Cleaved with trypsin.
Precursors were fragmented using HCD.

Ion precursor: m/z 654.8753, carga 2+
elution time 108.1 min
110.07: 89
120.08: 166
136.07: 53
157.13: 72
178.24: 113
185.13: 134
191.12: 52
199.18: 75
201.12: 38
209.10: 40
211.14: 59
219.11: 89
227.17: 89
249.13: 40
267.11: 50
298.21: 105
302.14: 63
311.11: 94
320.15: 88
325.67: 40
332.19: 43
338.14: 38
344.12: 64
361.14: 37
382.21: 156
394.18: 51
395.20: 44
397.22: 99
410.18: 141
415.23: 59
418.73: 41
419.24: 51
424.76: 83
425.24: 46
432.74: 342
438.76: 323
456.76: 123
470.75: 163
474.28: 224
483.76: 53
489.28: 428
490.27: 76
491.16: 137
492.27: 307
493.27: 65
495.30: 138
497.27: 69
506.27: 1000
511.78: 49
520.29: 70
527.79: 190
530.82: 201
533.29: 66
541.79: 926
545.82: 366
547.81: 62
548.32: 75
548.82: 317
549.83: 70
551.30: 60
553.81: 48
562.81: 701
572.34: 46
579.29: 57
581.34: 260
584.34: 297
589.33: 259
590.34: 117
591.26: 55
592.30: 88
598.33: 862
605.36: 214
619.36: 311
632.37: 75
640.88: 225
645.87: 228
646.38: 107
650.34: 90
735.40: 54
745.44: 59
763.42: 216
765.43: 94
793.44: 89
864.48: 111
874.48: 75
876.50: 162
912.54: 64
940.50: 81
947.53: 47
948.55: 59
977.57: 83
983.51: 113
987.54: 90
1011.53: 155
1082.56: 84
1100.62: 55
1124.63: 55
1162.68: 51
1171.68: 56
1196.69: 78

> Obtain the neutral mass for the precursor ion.
The neutral mass is 1307.736 Da, from (m/z − 1.00728) × 2.

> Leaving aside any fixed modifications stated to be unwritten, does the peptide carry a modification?
No, none.

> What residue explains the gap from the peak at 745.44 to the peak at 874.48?
Peak-to-peak difference 129.04; matches glutamate (E), residue mass 129.04.

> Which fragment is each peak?
1011.53: y7, 506.27: y7²⁺, 1082.56: y8 +A, 541.79: y8²⁺, 598.33: y9²⁺ +I, 227.17: b2 +LI, 298.21: b3 +A, 589.33: b5 +YQ, 745.44: b6 +R, 874.48: b7 +E, 497.27: y7-H2O²⁺, 533.29: y8-NH3²⁺, 199.18: a2, 645.87: precursor-H2O²⁺, 120.08: Imm-F, 136.07: Imm-Y

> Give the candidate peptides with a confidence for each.
  LIAYQREFLR, probability 0.95

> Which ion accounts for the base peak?
The ion at m/z 506.27 is y7²⁺, corresponding to the last 7 residues (YQREFLR), charge 2+.